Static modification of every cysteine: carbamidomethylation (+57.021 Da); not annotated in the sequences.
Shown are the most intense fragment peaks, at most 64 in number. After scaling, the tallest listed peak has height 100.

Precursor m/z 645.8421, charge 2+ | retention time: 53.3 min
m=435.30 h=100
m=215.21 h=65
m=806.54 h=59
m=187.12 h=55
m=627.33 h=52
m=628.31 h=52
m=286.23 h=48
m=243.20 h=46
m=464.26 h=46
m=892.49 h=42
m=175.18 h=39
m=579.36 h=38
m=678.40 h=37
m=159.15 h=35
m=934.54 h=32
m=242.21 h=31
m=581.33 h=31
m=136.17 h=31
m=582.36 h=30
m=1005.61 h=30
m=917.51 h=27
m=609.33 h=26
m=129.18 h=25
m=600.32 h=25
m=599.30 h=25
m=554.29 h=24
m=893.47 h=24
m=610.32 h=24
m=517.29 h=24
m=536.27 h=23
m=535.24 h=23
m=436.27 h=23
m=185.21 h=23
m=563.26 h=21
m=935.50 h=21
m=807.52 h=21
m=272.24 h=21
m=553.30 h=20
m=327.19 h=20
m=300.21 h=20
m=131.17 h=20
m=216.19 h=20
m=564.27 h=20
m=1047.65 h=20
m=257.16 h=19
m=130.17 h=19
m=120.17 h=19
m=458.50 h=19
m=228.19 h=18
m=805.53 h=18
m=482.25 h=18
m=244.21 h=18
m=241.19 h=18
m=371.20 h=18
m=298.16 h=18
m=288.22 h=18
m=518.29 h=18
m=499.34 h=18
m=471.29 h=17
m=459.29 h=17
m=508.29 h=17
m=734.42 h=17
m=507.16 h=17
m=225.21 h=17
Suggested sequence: DAVLSAALDPYR
Conf.: 0.99
Other candidates: none found
Modified residues: none
Theoretical neutral mass: 1289.6616 Da
Precursor mass error: +6.3 ppm
Cleavages seen: 8 of 11
Source protein: Uncharacterized protein (Tb04.2H8.1250, Q583V6)
Residues: 76-87
Ions assigned: 435.30 (y3) | 187.12 (b2) | 628.31 (b7) | 286.23 (b3) | 892.49 (y8) | 175.18 (y1) | 159.15 (a2) | 136.17 (immonium Y) | 1005.61 (y9) | 893.47 (y8 iso1) | 436.27 (y3 iso1) | 805.53 (y7) | 371.20 (a4) | 734.42 (y6)

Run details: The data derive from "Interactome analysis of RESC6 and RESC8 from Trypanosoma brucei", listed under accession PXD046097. Sample origin: Trypanosoma brucei. Conditions of this sample: strain: procyclic form 29-13; material: mitochondrial extract; extract: streptavidin pulldown of biotinylated proteins; genotype: RESC6-TurboID, RESC14 RNAi. The protease used was trypsin. The instrument was Orbitrap Fusion Lumos, and the fragmentation method was HCD. MS2 resolution: low (0.5 m/z tolerance).